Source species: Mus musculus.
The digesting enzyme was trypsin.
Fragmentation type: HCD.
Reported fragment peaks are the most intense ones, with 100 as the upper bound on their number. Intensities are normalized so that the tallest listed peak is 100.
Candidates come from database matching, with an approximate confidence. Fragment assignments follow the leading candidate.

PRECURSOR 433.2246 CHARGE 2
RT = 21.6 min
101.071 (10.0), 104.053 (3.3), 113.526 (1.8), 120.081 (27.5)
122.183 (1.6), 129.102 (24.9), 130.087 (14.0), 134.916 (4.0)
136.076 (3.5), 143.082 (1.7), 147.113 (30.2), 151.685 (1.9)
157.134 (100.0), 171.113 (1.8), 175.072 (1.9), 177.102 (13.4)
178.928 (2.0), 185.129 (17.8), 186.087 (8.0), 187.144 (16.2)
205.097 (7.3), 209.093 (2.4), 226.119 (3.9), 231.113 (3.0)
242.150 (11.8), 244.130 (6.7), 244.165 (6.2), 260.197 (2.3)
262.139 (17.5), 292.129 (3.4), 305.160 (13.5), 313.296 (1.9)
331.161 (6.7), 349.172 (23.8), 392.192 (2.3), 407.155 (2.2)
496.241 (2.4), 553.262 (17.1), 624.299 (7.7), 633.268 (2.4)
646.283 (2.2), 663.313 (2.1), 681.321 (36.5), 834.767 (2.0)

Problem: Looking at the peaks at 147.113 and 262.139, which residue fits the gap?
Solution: Between the peaks lies a gap of 115.026, matching aspartate (D), for which the residue mass is 115.027.

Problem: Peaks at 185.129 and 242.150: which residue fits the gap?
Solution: With a residue mass of 57.021, glycine (G) matches the gap of 57.021.

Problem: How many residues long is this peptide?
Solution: 9 amino acid residues.

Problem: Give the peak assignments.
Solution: Imm-F = 120.081 | y1-H2O = 129.102 | y1-NH3 = 130.087 | y1 = 147.113 | a2 = 157.134 | internal-LG = 171.113 | internal-GF-CO = 177.102 | b2 = 185.129 | internal-GAG = 186.087 | internal-GF = 205.097 | b3 = 242.150 | y2-H2O = 244.130 | y2 = 262.139 | internal-GFS = 292.129 | y3-H2O = 331.161 | y3 = 349.172 | internal-GFSD = 407.155 | y4 = 496.241 | y5 = 553.262 | y6 = 624.299 | y7-H2O = 663.313 | y7 = 681.321

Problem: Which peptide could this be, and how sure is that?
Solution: ALGAGFSDK [firm]

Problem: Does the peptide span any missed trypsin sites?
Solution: No missed sites.

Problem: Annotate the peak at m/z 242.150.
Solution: At m/z 242.150 the ion is b3, which denotes the first 3 residues (ALG), charge 1+.

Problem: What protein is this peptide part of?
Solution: Trifunctional enzyme subunit beta, mitochondrial (Hadhb, Q99JY0), residues 121 to 129.

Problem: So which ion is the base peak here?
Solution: The ion observed at m/z 157.134 is a2. It represents the first 2 residues (AL), charge 1+, minus CO.